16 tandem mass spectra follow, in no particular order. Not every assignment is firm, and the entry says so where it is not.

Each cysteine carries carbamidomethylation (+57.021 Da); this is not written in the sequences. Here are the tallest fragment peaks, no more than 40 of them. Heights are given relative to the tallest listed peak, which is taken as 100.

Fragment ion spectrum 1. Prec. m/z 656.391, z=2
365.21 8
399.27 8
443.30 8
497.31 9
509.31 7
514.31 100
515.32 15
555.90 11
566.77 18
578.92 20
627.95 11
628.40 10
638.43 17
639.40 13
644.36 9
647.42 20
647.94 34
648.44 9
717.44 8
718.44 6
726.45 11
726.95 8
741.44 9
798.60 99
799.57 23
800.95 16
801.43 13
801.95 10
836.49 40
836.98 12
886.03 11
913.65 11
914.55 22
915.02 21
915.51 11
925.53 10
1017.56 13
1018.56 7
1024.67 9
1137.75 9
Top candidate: RIEDGLLQVLR (confident)
PTMs: none | Protein match: RNA polymerase sigma factor RpoD (rpoD, A0A1E7YWU9) | Residues the ladder does not order: R1-E3
Peak labels:
515.32: y4+
628.40: y5+ +L
741.44: y6+ +L
798.60: y7+ +G
913.65: y8+ +D
399.27: b3+ +RIE
514.31: b4+ +D
925.53: b8+
1024.67: b9+ +V
1137.75: b10+ +L
497.31: b4-NH3+ or y4-H2O+
647.42: parent-H2O++
799.57: y7+ M+1

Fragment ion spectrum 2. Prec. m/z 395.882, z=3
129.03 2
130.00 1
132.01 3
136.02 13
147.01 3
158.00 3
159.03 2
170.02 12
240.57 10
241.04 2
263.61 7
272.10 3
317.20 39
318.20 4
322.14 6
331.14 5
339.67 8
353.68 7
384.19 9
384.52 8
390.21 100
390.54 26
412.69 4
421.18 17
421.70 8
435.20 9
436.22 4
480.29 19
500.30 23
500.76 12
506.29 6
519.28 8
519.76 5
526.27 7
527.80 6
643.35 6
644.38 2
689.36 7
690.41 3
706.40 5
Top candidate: WKLDYYGIK (confident)
PTMs: none | Residues the ladder does not order: K2-D4, G7-I8
Peak labels:
147.01: y1+ +K
317.20: y3+ +GI
480.29: y4+ +Y
240.57: y4++
643.35: y5+ +Y
322.14: y5++
500.30: y8++ +KLD
272.10: b4++
706.40: b5+ +Y
353.68: b5++
435.20: b6++ +Y
689.36: b5-NH3+
390.21: parent-H2O+++
136.02: imm(Y)
644.38: y5+ M+1
690.41: b5-NH3+ M+1

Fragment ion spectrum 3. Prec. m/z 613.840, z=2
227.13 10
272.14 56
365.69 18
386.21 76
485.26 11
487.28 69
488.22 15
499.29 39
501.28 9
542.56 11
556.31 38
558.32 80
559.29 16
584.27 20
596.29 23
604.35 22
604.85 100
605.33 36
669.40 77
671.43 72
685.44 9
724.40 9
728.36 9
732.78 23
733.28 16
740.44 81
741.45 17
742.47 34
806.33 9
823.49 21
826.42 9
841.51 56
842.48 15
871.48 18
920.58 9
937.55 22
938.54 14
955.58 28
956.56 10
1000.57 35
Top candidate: LLEEALATNPR (confident)
PTMs: none | Protein match: Thioredoxin (BAE27_10010, A0A1E7YLB5) | Residues the ladder does not order: P10-R11
Peak labels:
272.14: y2+ +PR
386.21: y3+ +N
487.28: y4+ +T
558.32: y5+ +A
671.43: y6+ +L
742.47: y7+ +A
871.48: y8+ +E
1000.57: y9+ +E
227.13: b2+ +LL
485.26: b4+ +EE
556.31: b5+ +A
669.40: b6+ +L
740.44: b7+ +A
841.51: b8+ +T
955.58: b9+ +N
724.40: y7-H2O+
823.49: b8-H2O+
937.55: b9-H2O+
604.85: parent-H2O++
488.22: y4+ M+1
559.29: y5+ M+1
741.45: b7+ M+1
842.48: b8+ M+1
956.56: b9+ M+1

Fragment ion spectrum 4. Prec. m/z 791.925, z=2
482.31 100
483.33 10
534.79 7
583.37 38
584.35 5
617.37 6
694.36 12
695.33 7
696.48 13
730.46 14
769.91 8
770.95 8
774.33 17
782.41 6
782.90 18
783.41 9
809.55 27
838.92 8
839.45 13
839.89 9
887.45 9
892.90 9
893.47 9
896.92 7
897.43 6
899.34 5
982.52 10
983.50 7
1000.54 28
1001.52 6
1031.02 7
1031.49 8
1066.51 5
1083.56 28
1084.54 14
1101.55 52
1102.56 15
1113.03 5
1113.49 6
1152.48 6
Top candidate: ASGSDENILLTPPIR (fairly confident)
PTMs: none | Protein match: Large ribosomal subunit assembly factor BipA (bipA, A0A1E7YPX7) | Residues the ladder does not order: A1-I8, P12-R15
Peak labels:
482.31: y4+
583.37: y5+ +T
696.48: y6+ +L
809.55: y7+ +L
774.33: b8+
887.45: b9+ +L
1000.54: b10+ +L
1101.55: b11+ +T
982.52: b10-H2O+
1083.56: b11-H2O+
782.90: parent-H2O++
483.33: y4+ M+1
584.35: y5+ M+1
1001.52: b10+ M+1
1102.56: b11+ M+1

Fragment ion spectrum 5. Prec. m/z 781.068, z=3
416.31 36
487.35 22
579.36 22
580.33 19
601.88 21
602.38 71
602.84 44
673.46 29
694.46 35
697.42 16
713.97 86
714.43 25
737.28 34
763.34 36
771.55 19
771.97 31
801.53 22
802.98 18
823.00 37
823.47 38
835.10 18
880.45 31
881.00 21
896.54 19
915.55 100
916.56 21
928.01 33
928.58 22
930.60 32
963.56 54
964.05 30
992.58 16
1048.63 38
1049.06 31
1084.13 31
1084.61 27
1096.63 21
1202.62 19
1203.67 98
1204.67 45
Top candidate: AVTEESRAAPNLTAEQWAGLAR (fairly confident)
PTMs: none | Protein match: DUF1641 domain-containing protein (BAE27_04930, A0A1E7YP67) | Residues the ladder does not order: A1-A9, P10-A14, G19-L20
Peak labels:
416.31: y4+
487.35: y5+ +A
673.46: y6+ +W
801.53: y7+ +Q
930.60: y8+ +E
713.97: y13++
915.55: b9+
835.10: b16++
928.01: b17++ +W
963.56: b18++ +A
1048.63: b20++ +GL
1084.13: b21++ +A
697.42: b14-H2O++
916.56: b9+ M+1

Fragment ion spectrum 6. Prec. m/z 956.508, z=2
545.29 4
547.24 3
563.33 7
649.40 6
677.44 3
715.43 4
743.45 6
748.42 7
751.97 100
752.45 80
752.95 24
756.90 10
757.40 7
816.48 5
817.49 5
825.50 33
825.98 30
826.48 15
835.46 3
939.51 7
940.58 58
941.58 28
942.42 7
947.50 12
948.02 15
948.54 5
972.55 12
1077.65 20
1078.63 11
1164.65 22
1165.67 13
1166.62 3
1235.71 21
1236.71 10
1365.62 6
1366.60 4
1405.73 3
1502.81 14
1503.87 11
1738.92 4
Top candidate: VYFPGLASHPQQVLAER (confident)
PTMs: none | Protein match: O-succinylhomoserine sulfhydrylase (metZ, A0A1E7YMC9) | Residues the ladder does not order: V1-Y2, G5-L6, P10-Q11, Q12-R17
Peak labels:
715.43: y6+
940.58: y8+ +PQ
1077.65: y9+ +H
1164.65: y10+ +S
1235.71: y11+ +A
1405.73: y13+ +GL
1502.81: y14+ +P
751.97: y14++
825.50: y15++ +F
677.44: b6+
748.42: b7+ +A
835.46: b8+ +S
972.55: b9+ +H
816.48: y15-H2O++
817.49: b8-H2O+
649.40: a6+
947.50: parent-H2O++
941.58: y8+ M+1
1078.63: y9+ M+1
1165.67: y10+ M+1
1236.71: y11+ M+1
1503.87: y14+ M+1

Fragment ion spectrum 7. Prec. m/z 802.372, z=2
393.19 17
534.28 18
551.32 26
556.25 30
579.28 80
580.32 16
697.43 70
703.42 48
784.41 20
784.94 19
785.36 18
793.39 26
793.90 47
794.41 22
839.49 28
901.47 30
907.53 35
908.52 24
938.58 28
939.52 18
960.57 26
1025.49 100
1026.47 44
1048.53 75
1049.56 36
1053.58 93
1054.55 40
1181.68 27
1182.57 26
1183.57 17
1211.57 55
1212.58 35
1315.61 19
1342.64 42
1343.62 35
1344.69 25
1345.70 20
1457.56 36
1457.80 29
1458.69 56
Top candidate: GSMFRPGPAFYMDK (confident)
PTMs: none | Protein match: Fructose-1,6-bisphosphatase (BAE27_14775, A0A1E7YJ03) | Residues the ladder does not order: G1-F4, P6-A9
Peak labels:
393.19: y3+ +MDK
556.25: y4+ +Y
703.42: y5+ +F
1025.49: y9+
1181.68: y10+ +R
579.28: b5+
901.47: b9+
1048.53: b10+ +F
1211.57: b11+ +Y
1342.64: b12+ +M
1457.56: b13+ +D
551.32: a5+
793.39: parent-H2O++
580.32: b5+ M+1
1026.47: y9+ M+1
1049.56: b10+ M+1
1212.58: b11+ M+1
1343.62: b12+ M+1

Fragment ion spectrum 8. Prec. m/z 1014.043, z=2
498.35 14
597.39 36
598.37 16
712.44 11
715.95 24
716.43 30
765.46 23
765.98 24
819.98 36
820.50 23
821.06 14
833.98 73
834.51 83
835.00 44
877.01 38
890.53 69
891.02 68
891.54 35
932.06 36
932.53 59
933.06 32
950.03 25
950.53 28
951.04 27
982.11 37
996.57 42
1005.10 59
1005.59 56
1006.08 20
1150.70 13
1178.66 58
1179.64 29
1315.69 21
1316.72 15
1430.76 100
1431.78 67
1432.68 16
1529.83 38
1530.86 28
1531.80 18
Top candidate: ITQAGVRESHVHDVHITK (fairly confident)
PTMs: none | Protein match: Inosine-5'-monophosphate dehydrogenase (guaB, A0A1E7YKA4) | Residues the ladder does not order: I1-V11, H15-I16, T17-K18
Peak labels:
498.35: y4+
597.39: y5+ +V
712.44: y6+ +D
1178.66: b11+
1315.69: b12+ +H
1430.76: b13+ +D
715.95: b13++
1529.83: b14+ +V
765.46: b14++
890.53: b16++ +HI
1150.70: a11+
833.98: b15++ or y15-H2O++
1005.10: parent-H2O++
598.37: y5+ M+1
1179.64: b11+ M+1
1316.72: b12+ M+1
1431.78: b13+ M+1
1530.86: b14+ M+1

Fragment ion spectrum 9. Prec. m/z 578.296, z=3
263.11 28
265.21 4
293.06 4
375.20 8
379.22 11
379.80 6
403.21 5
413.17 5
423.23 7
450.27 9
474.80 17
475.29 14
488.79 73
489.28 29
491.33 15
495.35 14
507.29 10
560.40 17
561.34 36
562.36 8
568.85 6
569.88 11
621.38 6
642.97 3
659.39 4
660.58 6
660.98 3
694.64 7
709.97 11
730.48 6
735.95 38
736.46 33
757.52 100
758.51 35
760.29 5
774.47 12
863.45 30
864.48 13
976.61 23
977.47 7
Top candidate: MSALTGGMNIPGLNLPF (fairly confident)
PTMs: none | Protein match: Nucleoid-associated protein BAE27_06900 (BAE27_06900, A0A1E7YN62) | Residues the ladder does not order: M1-L4, T5-G6, G7-N9, G12-L15, P16-F17
Peak labels:
263.11: y2+ +PF
660.58: y6+
757.52: y7+ +P
403.21: b4+
561.34: b6+ +TG
863.45: b9+ +GMN
976.61: b10+ +I
488.79: b10++
735.95: b15++
423.23: b9-H2O++
562.36: b6+ M+1
758.51: y7+ M+1
864.48: b9+ M+1
977.47: b10+ M+1

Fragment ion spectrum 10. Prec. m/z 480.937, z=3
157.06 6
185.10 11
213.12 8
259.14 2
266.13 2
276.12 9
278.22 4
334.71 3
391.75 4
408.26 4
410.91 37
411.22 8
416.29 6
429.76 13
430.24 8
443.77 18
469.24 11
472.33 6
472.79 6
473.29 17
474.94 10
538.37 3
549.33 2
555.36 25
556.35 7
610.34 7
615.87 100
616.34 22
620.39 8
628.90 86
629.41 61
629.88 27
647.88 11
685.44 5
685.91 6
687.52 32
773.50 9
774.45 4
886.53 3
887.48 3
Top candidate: ALGRPDYLASLHK (confident)
PTMs: none | Protein match: superoxide dismutase (BAE27_00465, A0A1E7YR88) | Residues the ladder does not order: G3-D6, A9-H12
Peak labels:
555.36: y5+
334.71: y6++ +L
416.29: y7++ +Y
628.90: y11++
685.44: y12++ +L
185.10: b2+ +AL
610.34: b6+
773.50: b7+ +Y
886.53: b8+ +L
443.77: b8++
647.88: b12++
266.13: y2-H2O+
538.37: y5-NH3+
157.06: a2+
474.94: parent-H2O+++
556.35: y5+ M+1
774.45: b7+ M+1

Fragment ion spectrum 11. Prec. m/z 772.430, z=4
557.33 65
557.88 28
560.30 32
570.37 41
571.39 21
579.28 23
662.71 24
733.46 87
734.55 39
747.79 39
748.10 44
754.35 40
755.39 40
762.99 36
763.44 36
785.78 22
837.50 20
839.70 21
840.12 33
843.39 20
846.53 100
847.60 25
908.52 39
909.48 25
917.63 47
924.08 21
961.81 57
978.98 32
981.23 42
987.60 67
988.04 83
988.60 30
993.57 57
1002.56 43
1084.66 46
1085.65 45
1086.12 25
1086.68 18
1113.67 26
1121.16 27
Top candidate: KVPLISGFIEPDVFAMAGTPVAIYNPVLK (fairly confident)
PTMs: none | Protein match: Porin (BAE27_10555, A0A1E7YSB3) | Residues the ladder does not order: K1-E10, P11-A17, G18-T19, P20-V21, N25-K29
Peak labels:
570.37: y5+
733.46: y6+ +Y
846.53: y7+ +I
917.63: y8+ +A
1113.67: y10+ +PV
1084.66: b10+
908.52: b17++
987.60: b19++ +GT
1121.16: b22++ +PVA
837.50: y16-H2O++
734.55: y6+ M+1
847.60: y7+ M+1

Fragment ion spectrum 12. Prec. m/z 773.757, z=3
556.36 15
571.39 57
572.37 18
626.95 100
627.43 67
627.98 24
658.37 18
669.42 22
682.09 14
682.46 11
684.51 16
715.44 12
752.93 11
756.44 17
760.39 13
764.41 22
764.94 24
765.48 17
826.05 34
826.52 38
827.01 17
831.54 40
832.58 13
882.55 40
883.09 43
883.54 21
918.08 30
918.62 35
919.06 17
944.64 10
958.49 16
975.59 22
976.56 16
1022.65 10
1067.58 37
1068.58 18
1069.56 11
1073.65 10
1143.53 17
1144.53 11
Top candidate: YLAHALGPEDIRVNAVSAGPIR (tentative)
Peak labels:
684.51: y13++
826.05: y16++ +GPE
882.55: y17++ +L
918.08: y18++ +A
658.37: y19+++ +H
556.36: b5+
669.42: b6+ +L
1067.58: b10+
626.95: y12++ or b18+++
1068.58: b10+ M+1

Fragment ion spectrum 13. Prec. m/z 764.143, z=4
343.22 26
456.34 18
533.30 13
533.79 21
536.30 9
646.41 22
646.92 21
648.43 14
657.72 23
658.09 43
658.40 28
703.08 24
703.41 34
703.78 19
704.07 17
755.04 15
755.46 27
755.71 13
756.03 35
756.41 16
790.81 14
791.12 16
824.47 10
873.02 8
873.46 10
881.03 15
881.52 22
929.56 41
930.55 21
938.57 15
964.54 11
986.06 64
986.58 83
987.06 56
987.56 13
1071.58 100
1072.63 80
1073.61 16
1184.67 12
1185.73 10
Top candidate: QTGHEMPSSKPILEINPQHPMLAQIEK (fairly confident)
PTMs: none | Protein match: Chaperone protein HtpG (htpG, A0A1E7YLV1) | Residues the ladder does not order: Q1-M6, P7-K10, P11-I12, E14-N16, P17-H19, P20-K27
Peak labels:
929.56: y8+
646.41: y11++ +PQH
824.47: y14++ +EIN
881.03: y15++ +L
986.06: y17++ +PI
658.09: y17+++
791.12: y21+++
536.30: b5-NH3+
703.78: b13++ or y12++

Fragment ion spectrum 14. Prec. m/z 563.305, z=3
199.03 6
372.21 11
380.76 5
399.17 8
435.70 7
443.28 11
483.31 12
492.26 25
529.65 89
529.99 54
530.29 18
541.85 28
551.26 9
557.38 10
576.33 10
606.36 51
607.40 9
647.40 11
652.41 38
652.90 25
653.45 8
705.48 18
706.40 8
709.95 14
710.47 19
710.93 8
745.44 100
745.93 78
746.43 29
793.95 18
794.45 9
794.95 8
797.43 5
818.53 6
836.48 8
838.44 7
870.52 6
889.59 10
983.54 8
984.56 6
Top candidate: TPADERISLVYAPGAK (confident)
PTMs: none | Protein match: Phosphate-binding protein PstS (BAE27_10160, A0A1E7YL86) | Residues the ladder does not order: E5-S8, P13-K16
Peak labels:
372.21: y4+
443.28: y5+ +A
606.36: y6+ +Y
705.48: y7+ +V
818.53: y8+ +L
652.41: y12++
709.95: y13++ +D
745.44: y14++ +A
793.95: y15++ +P
529.65: y15+++
199.03: b2+ +TP
870.52: b8+
435.70: b8++
983.54: b9+ +L
492.26: b9++
541.85: b10++ +V
483.31: b9-H2O++
557.38: parent-H2O+++
607.40: y6+ M+1
706.40: y7+ M+1
984.56: b9+ M+1

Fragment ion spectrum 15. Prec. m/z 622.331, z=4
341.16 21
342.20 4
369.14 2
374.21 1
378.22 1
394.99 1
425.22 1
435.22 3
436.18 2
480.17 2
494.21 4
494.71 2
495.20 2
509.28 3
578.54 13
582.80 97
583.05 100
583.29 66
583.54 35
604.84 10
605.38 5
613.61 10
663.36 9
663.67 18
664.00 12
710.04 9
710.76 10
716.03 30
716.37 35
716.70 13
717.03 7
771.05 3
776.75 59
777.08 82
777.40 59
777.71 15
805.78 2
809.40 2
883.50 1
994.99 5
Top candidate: VDRVLVEGAGGLLVPLGSDWDYR (tentative)
Peak labels:
583.29: b5+

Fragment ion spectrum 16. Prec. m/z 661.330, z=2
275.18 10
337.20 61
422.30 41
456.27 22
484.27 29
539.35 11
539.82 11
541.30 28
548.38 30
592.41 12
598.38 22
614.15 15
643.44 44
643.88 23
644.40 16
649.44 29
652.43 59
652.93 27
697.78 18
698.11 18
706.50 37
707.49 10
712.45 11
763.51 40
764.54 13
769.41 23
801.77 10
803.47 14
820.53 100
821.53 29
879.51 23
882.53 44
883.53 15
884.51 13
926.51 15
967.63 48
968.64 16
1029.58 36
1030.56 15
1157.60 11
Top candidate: EPQFGGGGGLFQK (confident)
PTMs: none | Residues the ladder does not order: E1-P2, G9-L10, Q12-K13
Peak labels:
275.18: y2+ +QK
422.30: y3+ +F
592.41: y5+ +GL
649.44: y6+ +G
706.50: y7+ +G
763.51: y8+ +G
820.53: y9+ +G
967.63: y10+ +F
548.38: y11++ +Q
803.47: y9-NH3+
337.20: b3-H2O+
484.27: b4-H2O+
541.30: b5-H2O+
598.38: b6-H2O+
712.45: b8-H2O+
769.41: b9-H2O+
882.53: b10-H2O+
1029.58: b11-H2O+
1157.60: b12-H2O+
652.43: parent-H2O++
707.49: y7+ M+1
764.54: y8+ M+1
821.53: y9+ M+1
968.64: y10+ M+1

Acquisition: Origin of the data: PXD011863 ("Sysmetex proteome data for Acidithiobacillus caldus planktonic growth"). The origin of the sample is Acidithiobacillus caldus. Proteins were subjected to digestion with trypsin. Tandem mass spectra were obtained on LTQ Orbitrap Elite. The fragment scans are low resolution (about ±0.5 m/z).